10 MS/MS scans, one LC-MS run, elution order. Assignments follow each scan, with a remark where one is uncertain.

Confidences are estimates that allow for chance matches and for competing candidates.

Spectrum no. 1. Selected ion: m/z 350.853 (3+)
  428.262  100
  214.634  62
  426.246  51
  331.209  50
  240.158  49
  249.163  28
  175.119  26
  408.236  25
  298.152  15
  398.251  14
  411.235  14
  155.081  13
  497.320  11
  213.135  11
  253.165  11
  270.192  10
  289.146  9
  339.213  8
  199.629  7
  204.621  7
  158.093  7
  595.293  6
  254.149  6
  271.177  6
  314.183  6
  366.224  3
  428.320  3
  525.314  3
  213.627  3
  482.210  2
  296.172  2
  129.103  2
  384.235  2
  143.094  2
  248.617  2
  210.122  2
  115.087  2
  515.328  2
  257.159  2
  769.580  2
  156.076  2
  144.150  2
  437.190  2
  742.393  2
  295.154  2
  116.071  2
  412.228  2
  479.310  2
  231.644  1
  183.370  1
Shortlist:
- LRS[+79.9663]SVPGVR (confidence 90%)
- LRSS[+79.9663]VPGVR (confidence 10%)
PTMs: phosphorylation on S3 | Neutral mass: 1049.537 Da | Order not fixed by the main ion series: L1-R2, S4-V5, G7-V8
Annotation, assuming the first: PG internal (155.081) | y1-17 (158.093) | y1 (175.119) | b4-98^2+ (213.627) | y4^2+ (214.634) | b2-17 (253.165) | VPG internal (254.149) | y2-17 (257.159) | b2 (270.192) | y3-17 (314.183) | y3 (331.209) | b3-98 (339.213) | y4-17 (411.235) | b4-98 (426.246) | y4 (428.262) | b3 (437.190) | b5-98 (525.314)

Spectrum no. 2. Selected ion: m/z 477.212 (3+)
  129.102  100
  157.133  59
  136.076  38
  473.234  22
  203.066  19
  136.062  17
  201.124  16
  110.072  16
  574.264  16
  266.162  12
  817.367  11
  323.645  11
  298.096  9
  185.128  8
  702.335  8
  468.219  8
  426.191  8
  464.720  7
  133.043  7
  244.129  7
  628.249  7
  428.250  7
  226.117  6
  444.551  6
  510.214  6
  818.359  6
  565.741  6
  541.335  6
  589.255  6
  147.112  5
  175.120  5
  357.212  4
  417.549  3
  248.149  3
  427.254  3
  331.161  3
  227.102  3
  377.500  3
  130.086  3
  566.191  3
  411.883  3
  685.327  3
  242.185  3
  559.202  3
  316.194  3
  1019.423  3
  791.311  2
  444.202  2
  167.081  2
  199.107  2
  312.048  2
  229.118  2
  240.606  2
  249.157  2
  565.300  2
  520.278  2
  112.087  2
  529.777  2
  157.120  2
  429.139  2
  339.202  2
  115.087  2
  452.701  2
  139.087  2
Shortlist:
- ALKDLYC[+57.0215]HKS[+79.9663]D (confidence 99%)
PTMs: carbamidomethylation on C7 and phosphorylation on S10 | Neutral mass: 1428.614 Da | Order not fixed by the main ion series: A1-L2, Y6-C7, S10-D11
Annotation: immonium H (110.072) | immonium C(cam) (133.043) | immonium Y (136.076) | a2 (157.133) | b2 (185.128) | y2-98 (203.066) | y3-98 (331.161) | LKD internal (357.212) | C[+57.0215]HK internal (426.191) | b4 (428.250) | y3 (429.139) | p-98^3+ (444.551) | y7-98^2+ (452.701) | y4-98 (468.219) | y8-98^2+ (510.214) | KDLY internal (520.278) | b5 (541.335) | y8^2+ (559.202) | b9^2+ (565.300) | y4 (566.191) | y9-98^2+ (574.264) | YC[+57.0215]HK internal (589.255) | y5-98 (628.249) | y6-98 (791.311) | y8-98 (1019.423)

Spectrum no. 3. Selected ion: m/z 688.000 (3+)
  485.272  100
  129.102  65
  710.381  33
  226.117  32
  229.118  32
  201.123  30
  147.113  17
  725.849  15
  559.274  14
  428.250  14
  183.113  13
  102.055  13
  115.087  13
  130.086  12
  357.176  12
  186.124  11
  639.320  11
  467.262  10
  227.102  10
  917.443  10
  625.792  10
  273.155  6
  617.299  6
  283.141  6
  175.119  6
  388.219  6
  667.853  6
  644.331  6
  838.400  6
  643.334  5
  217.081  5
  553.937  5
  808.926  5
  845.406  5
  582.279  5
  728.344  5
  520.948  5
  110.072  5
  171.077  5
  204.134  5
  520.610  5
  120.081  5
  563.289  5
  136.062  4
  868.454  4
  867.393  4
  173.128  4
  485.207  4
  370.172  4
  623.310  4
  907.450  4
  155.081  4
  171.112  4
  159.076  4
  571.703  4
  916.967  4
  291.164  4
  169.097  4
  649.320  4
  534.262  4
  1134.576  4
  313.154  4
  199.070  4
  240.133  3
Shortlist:
- LDTGPQSLSGKST[+79.9663]PQPPSGK (confidence 70%)
- LDTGPQSLSGKS[+79.9663]TPQPPSGK (confidence 25%)
Neutral mass: 2060.978 Da
Annotation, assuming the first: y1-18 (129.102) | y1-17 (130.086) | y1 (147.113) | GP internal (155.081) | TG internal (159.076) | y2-18 (186.124) | DT-18 internal (199.070) | a2 (201.123) | y2 (204.134) | DT internal (217.081) | PQ internal (226.117) | b2 (229.118) | y3-18 (273.155) | GPQ internal (283.141) | y3 (291.164) | GPQS internal (370.172) | y4 (388.219) | y5-18 (467.262) | y5 (485.272) | y11^2+ (582.279) | y12^2+ (625.792) | y7 (710.381) | y14^2+ (725.849) | y16^2+ (838.400) | y18-98^2+ (868.454) | y18^2+ (917.443)

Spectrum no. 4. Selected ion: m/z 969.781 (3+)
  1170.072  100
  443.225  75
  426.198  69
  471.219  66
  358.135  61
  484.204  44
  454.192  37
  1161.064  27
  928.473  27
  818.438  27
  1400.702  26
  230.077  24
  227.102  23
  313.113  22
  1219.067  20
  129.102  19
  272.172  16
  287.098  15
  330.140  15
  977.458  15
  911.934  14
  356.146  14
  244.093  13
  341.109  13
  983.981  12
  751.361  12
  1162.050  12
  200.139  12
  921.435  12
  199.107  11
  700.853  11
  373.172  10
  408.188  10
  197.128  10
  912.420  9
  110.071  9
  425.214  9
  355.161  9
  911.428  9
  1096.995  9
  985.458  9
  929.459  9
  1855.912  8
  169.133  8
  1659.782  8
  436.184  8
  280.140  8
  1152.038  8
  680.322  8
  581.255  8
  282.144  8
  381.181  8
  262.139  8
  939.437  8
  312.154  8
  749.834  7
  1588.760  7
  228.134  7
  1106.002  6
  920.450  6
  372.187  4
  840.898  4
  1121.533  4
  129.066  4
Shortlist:
- AGDNIPEEQPVASTPTTVS[+79.9663]DGENKKDK (confidence 50%)
- AGDNIPEEQPVASTPTT[+79.9663]VSDGENKKDK (confidence 20%)
- AGDNIPEEQPVASTPT[+79.9663]TVSDGENKKDK (confidence 15%)
Neutral mass: 2906.321 Da
Annotation, assuming the first: b2 (129.066) | y1-18 (129.102) | PV-28 internal (169.133) | PV internal (197.128) | TP internal (199.107) | NI-28 internal (200.139) | PE internal (227.102) | NI internal (228.134) | DN internal (230.077) | b3 (244.093) | y2 (262.139) | GDN internal (287.098) | a4 (330.140) | b4-17 (341.109) | EQP internal (355.161) | PEE internal (356.146) | b4 (358.135) | ENK internal (372.187) | a5 (443.225) | b5-17 (454.192) | b5 (471.219) | PEEQ internal (484.204) | PEEQP internal (581.255) | PEEQPV internal (680.322) | y13-98^2+ (700.853) | y13^2+ (749.834) | y7 (818.438) | y18-98^2+ (928.473) | y18^2+ (977.458) | y20-18^2+ (1096.995) | y20^2+ (1106.002) | y21-98^2+ (1121.533) | y22-98^2+ (1170.072) | y22^2+ (1219.067) | y13-98 (1400.702) | y15-98 (1588.760) | y18-98 (1855.912)

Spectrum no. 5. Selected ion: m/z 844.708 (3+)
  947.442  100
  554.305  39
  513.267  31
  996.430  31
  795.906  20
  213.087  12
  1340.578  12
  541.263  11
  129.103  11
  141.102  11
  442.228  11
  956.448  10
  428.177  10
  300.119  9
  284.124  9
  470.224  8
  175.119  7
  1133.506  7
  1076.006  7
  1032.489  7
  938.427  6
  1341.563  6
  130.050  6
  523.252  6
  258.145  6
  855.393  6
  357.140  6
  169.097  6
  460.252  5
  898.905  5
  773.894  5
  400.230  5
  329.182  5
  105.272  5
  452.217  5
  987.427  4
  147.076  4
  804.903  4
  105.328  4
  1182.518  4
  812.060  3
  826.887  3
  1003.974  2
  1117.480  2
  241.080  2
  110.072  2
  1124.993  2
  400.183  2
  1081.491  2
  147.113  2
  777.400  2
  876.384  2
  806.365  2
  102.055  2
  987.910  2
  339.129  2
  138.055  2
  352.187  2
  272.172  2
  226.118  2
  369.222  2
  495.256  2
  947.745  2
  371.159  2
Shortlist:
- APDSGLPSGGGGRPGC[+57.0215]AYPGS[+79.9663]PGPGAR (confidence 90%)
PTMs: carbamidomethylation on C16 and phosphorylation on S21 | Neutral mass: 2531.102 Da | Order not fixed by the main ion series: A1-P2, P7-S21, P22-G23, P24-A26
Annotation: a2 (141.102) | b2 (169.097) | y1 (175.119) | PD internal (213.087) | PGA internal (226.118) | SGL internal (258.145) | b3 (284.124) | PDS internal (300.119) | PDSG internal (357.140) | b4 (371.159) | a5 (400.183) | y4 (400.230) | b5 (428.177) | PDSGL internal (470.224) | a6 (513.267) | b6-18 (523.252) | b6 (541.263) | y6 (554.305) | y9-98 (777.400) | y18-98^2+ (826.887) | y19-98^2+ (855.393) | y21-98^2+ (947.442) | y21-18^2+ (987.427) | y21-17^2+ (987.910) | y21^2+ (996.430) | y22-98^2+ (1003.974) | y23-98^2+ (1032.489) | y24-98^2+ (1076.006) | y23^2+ (1081.491) | y24^2+ (1124.993) | y25^2+ (1182.518)

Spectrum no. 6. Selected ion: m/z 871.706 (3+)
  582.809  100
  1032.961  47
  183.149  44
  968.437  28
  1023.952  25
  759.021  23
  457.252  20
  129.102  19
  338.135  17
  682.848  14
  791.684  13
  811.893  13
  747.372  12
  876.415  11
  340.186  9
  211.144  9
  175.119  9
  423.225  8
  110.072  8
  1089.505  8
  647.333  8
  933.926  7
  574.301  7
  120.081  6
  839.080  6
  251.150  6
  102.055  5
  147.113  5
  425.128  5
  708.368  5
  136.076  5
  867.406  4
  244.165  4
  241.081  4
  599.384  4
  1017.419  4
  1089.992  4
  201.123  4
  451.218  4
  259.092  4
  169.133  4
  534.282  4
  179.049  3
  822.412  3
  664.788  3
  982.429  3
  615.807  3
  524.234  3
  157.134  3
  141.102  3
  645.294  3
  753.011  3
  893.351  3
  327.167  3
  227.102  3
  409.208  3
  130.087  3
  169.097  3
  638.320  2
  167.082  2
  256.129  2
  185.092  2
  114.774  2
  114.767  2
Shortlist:
- [-17.0265]-QEPIES[+79.9663]DEEEAEPPREVEPGQR (confidence 99%)
PTMs: cyclisation to pyroglutamate on the N-terminus and phosphorylation on S6 | Neutral mass: 2612.096 Da | Order not fixed by the main ion series: Q1-E2, P14-E18, P19-Q21
Annotation: immonium E (102.055) | y1 (175.119) | PI-28 internal (183.149) | PI internal (211.144) | EP internal (227.102) | b2 (241.081) | EE internal (259.092) | b3 (338.135) | EPI internal (340.186) | a4 (423.225) | b4 (451.218) | y4 (457.252) | y9^2+ (534.282) | y10-17^2+ (574.301) | y10^2+ (582.809) | y11-18^2+ (638.320) | y11^2+ (647.333) | y12^2+ (682.848) | PPREVE internal (708.368) | y13^2+ (747.372) | y20^3+ (791.684) | y14^2+ (811.893) | y15-18^2+ (867.406) | y15^2+ (876.415) | b8-98 (893.351) | y16^2+ (933.926) | y17-98^2+ (968.437) | y17^2+ (1017.419) | y18-98^2+ (1032.961) | y19-98^2+ (1089.505)

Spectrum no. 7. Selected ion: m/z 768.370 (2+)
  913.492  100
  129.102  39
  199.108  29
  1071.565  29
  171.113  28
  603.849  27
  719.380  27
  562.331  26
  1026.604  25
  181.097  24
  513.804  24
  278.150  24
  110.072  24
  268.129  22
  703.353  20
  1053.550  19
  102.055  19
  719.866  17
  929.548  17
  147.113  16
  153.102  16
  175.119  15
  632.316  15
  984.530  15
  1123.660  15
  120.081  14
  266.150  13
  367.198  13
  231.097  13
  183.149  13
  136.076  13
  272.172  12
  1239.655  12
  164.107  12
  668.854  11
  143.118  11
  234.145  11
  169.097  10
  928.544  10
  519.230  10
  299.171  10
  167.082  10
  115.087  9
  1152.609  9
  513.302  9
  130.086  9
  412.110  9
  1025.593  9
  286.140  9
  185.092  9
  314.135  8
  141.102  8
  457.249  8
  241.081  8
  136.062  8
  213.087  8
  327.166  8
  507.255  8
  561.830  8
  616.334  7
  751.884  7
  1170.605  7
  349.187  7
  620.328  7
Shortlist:
- TPSVS[+79.9663]APLALSC[+57.0215]PR (confidence 85%)
- TPS[+79.9663]VSAPLALSC[+57.0215]PR (confidence 10%)
PTMs: phosphorylation on S5 and carbamidomethylation on C12 | Neutral mass: 1534.725 Da | Order not fixed by the main ion series: T1-P2, V4-S5, P7-L8, S11-C12
Annotation, assuming the first: AP-28 internal (141.102) | PS-18 internal (167.082) | AP internal (169.097) | a2 (171.113) | y1 (175.119) | b2-18 (181.097) | PS internal (185.092) | b2 (199.108) | b3-18 (268.129) | y2 (272.172) | b3 (286.140) | b4-18 (367.198) | y8^2+ (457.249) | y4 (519.230) | y12-98^2+ (620.328) | y5 (632.316) | y13-98^2+ (668.854) | y6 (703.353) | p-98^2+ (719.380) | y8 (913.492) | y9 (984.530) | y10-98 (1053.550) | y11-98 (1152.609) | y12-98 (1239.655)

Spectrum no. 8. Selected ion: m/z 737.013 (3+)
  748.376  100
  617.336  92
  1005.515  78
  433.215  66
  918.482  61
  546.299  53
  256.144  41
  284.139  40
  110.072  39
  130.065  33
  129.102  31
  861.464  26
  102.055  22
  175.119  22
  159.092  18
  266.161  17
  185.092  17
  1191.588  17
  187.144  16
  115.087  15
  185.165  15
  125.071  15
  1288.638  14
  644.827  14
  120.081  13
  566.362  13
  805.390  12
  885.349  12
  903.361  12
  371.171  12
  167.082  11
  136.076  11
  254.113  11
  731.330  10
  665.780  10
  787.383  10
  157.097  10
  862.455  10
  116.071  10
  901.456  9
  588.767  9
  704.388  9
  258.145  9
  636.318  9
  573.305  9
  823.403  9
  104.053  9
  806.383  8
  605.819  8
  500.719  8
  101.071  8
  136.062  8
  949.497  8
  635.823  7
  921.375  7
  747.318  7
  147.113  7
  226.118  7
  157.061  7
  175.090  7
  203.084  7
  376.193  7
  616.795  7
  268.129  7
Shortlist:
- HKS[+79.9663]SLNSSPWSGLMALGNSR (confidence 50%)
- HKSS[+79.9663]LNSSPWSGLMALGNSR (confidence 45%)
Neutral mass: 2208.017 Da
Annotation, assuming the first: immonium M (104.053) | immonium H (110.072) | b2-17^2+ (125.071) | SP-28 internal (157.097) | immonium W (159.092) | SP-18 internal (167.082) | MA-28 internal (175.090) | y1 (175.119) | SP internal (185.092) | MA internal (203.084) | PW-28 internal (256.144) | SGL internal (258.145) | b2 (266.161) | PW internal (284.139) | SPW internal (371.171) | y3 (376.193) | y4 (433.215) | b9-18^2+ (500.719) | y5 (546.299) | y6 (617.336) | y12-18^2+ (635.823) | y12-17^2+ (636.318) | y12^2+ (644.827) | b12-18^2+ (665.780) | b13^2+ (731.330) | b6 (747.318) | y7 (748.376) | b8-98 (823.403) | y8 (861.464) | y9-17 (901.456) | y9 (918.482) | b8 (921.375) | y10 (1005.515) | y11 (1191.588) | y12 (1288.638)

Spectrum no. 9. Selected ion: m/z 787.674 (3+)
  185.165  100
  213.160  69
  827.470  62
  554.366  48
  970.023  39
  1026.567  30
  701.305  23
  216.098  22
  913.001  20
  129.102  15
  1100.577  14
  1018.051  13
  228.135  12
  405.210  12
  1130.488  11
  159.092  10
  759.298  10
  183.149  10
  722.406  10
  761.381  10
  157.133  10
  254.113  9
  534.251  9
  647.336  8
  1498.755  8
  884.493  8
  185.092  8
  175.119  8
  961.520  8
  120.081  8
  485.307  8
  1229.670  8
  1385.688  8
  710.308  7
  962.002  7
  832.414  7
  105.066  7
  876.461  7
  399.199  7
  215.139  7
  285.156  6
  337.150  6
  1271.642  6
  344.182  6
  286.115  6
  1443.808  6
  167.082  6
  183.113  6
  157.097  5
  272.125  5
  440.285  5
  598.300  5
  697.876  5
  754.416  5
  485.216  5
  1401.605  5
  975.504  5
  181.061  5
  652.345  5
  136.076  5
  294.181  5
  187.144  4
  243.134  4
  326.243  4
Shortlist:
- SQWTLEVPSSSS[+79.9663]C[+57.0215]ANLETER (confidence 35%)
- SQWTLEVPSSS[+79.9663]SC[+57.0215]ANLETER (confidence 25%)
- SQWTLEVPSS[+79.9663]SSC[+57.0215]ANLETER (confidence 15%)
- SQWTLEVPS[+79.9663]SSSC[+57.0215]ANLETER (confidence 15%)
Neutral mass: 2360.000 Da
Annotation, assuming the first: immonium W (159.092) | y1 (175.119) | b2 (216.098) | y3 (405.210) | b4-18 (485.216) | y4 (534.251) | b5-18 (598.300) | y5 (647.336) | y13-98^2+ (710.308) | y13^2+ (759.298) | y6 (761.381) | y7 (832.414)

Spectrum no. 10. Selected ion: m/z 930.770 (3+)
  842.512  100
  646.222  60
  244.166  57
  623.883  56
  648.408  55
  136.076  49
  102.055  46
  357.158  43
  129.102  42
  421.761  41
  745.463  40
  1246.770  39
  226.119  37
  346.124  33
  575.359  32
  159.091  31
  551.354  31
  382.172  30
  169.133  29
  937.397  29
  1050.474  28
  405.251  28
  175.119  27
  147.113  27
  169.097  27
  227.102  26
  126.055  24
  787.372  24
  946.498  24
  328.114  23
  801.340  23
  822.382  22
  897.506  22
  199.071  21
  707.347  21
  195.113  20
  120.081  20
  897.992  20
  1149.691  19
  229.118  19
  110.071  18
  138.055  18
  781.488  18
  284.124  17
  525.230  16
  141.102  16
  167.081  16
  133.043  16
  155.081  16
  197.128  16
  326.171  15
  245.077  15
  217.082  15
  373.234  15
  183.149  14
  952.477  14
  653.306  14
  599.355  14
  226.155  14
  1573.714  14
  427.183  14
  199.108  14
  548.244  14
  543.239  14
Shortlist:
- ESEVC[+57.0215]PVPTNS[+79.9663]PS[+79.9663]PPPLPPPPPLPK (confidence 45%)
- ESEVC[+57.0215]PVPT[+79.9663]NS[+79.9663]PSPPPLPPPPPLPK (confidence 30%)
- ESEVC[+57.0215]PVPT[+79.9663]NSPS[+79.9663]PPPLPPPPPLPK (confidence 10%)
Neutral mass: 2789.288 Da
Annotation, assuming the first: a1 (102.055) | y1-18 (129.102) | immonium C(cam) (133.043) | y1 (147.113) | PV-28 internal (169.133) | PP internal (195.113) | PV internal (197.128) | b2-18 (199.071) | PT internal (199.108) | b2 (217.082) | y2-18 (226.155) | EV internal (229.118) | y2 (244.166) | b3-18 (328.114) | b3 (346.124) | VC[+57.0215]P internal (357.158) | y7^2+ (373.234) | PPPL internal (405.251) | y8^2+ (421.761) | b4-18 (427.183) | y5 (551.354) | y11^2+ (575.359) | PPPLPP internal (599.355) | y12^2+ (623.883) | y6 (648.408) | y7 (745.463) | b7 (801.340) | y8 (842.512) | y18-98^2+ (946.498) | y11 (1149.691) | y12 (1246.770)

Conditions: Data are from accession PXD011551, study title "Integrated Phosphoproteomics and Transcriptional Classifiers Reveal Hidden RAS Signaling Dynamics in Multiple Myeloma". Biological source: Homo sapiens. Conditions of this sample: health: multiple myeloma; strain: AMO-1; extract: phosphopeptide enrichment (Fe3+-IMAC). Proteins were subjected to digestion with trypsin. For these measurements the instrument was Q Exactive Plus and fragmentation was done by HCD.